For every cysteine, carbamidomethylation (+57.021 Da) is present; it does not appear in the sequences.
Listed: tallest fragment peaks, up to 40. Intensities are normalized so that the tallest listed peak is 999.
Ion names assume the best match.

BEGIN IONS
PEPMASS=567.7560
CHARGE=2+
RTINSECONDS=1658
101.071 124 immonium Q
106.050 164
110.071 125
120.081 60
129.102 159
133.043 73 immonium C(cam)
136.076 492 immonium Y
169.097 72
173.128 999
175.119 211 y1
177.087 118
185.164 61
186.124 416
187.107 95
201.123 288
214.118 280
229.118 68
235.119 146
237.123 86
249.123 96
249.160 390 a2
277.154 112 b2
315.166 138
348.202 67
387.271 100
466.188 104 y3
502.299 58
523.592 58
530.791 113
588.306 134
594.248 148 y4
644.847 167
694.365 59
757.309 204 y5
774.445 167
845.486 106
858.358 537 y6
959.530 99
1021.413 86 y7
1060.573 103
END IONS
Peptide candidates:
* LYTYQMCR [0.99]
PTMs: only the fixed ones
Matched intensity: 35%
Bonds covered: 6 of 7
Taxon: Toxoplasma gondii
Order taken from the database: M6-C7

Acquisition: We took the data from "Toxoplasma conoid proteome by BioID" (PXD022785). The sample originates from Toxoplasma gondii RH. Enzymatic digestion was performed using trypsin. Data acquired on Q Exactive.